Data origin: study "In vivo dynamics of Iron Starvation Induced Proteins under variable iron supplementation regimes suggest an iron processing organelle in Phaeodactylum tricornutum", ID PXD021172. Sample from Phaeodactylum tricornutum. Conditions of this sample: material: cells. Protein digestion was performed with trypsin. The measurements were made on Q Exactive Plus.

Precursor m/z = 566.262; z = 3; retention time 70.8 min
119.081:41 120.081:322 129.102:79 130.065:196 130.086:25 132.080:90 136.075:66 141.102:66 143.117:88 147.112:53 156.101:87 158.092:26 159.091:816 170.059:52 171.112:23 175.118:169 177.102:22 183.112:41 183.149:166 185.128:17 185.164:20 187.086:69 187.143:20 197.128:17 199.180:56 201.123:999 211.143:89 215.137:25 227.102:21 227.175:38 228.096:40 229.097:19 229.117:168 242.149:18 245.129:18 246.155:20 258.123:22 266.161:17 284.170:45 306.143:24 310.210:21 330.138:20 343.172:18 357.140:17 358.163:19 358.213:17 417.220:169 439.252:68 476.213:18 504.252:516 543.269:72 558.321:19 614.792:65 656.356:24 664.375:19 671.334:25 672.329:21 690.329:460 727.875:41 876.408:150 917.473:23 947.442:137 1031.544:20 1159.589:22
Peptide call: DIESTGFAWWSGNAR
Chance of being right: 0.99
Molecular formula: C76H105N21O24 | Calculated monoisotopic mass: 1695.7641 Da | Cleavages seen: 9 of 14 | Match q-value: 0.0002 | From protein: Photosystem II CP43 reaction center protein (psbC, A0A6B9XQU0) | Residues: 25-39 | Species: Phaeodactylum tricornutum | Order taken from the database: D1-I2, S4-F7, G12-N13
Marked peaks:
  175.118 y1
  246.155 y2
  417.220 y4
  504.252 y5
  690.329 y6
  876.408 y7
  947.442 y8
  229.117 b2
  358.163 b3
  158.092 y1-NH3
  343.172 y3-NH3
  672.329 y6-H2O
  201.123 a2
  258.123 internal AW
  306.143 internal TGF
  330.138 internal SGNA
  120.081 F immonium
  159.091 W immonium